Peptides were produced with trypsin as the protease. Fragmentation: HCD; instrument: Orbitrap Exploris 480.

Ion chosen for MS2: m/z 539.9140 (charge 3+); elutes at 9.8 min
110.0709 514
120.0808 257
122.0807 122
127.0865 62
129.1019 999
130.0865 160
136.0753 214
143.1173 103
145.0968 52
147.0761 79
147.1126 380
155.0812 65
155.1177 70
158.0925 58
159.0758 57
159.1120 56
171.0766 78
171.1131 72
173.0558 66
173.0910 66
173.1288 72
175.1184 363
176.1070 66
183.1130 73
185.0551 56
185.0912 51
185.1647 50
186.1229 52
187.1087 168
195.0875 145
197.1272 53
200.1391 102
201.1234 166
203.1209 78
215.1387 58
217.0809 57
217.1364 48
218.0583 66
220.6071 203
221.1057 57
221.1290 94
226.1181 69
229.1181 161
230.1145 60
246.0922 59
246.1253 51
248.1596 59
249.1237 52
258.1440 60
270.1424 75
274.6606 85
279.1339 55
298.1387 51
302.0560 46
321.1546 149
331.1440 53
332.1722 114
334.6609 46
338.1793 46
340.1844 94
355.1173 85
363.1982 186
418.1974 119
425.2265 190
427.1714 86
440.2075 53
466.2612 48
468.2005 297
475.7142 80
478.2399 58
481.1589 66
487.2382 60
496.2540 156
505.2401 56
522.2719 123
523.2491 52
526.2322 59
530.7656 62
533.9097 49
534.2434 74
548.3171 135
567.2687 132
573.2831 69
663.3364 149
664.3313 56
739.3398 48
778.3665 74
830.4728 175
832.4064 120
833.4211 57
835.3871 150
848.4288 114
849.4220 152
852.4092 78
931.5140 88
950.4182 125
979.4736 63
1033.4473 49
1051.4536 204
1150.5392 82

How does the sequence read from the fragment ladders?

From precursor m/z 539.9140 and charge 3+, the neutral mass comes to 1616.720 Da.

y series from the C-terminal end, starting value H2O + H+ (19.018):
y1 175.1184: +156.1006 = R
y3 363.1982: +188.0798 = a gap, perhaps G + M, or S + T
y5 548.3171: +185.1189 = a gap, perhaps G + K
y6 663.3364: +115.0193 = D
y7 778.3665: +115.0301 = D
y8 835.3871: +57.0206 = G
y9 950.4182: +115.0311 = D
y10 1051.4536: +101.0354 = T
y11 1150.5392: +99.0856 = V
Intact peptide (MH+) less the final y ion: 467.19 = a gap that this step does not resolve

With a proton (1.007) as the starting point, the b ladder from the N-terminus reads:
b2 195.0875: +194.0802 = a gap, perhaps G + H
b3 355.1173: +160.0298 = C(+57.02)
b4 468.2005: +113.0832 = L/I
b5 567.2687: +99.0682 = V

What the steps support is <194.0802>C(+57.02)LVTDGDD<185.1189><188.0798>R; they leave the rest open. Any L could be I.

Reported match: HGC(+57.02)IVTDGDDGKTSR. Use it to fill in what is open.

Gap 194.0802 -> HG (194.080)
Gap 185.1189 -> GK (185.116)
Gap 188.0798 -> TS (188.080)
Calculated mass 1616.721 Da; observed 1616.720 Da.

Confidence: 0.99
Identified fragments:
110.0709 imm. H
158.0925 y1-17
175.1184 y1
195.0875 b2
274.6606 y5^2
331.1440 internal GC(+57.02)I
332.1722 y6^2
334.6609 b6^2
355.1173 b3
363.1982 y3
418.1974 y8^2
440.2075 a4
468.2005 b4
475.7142 y9^2
526.2322 y10^2
533.9097 parent-18^3
534.2434 parent-17^3
548.3171 y5
567.2687 b5
663.3364 y6
778.3665 y7
835.3871 y8
950.4182 y9
1033.4473 y10-18
1051.4536 y10
1150.5392 y11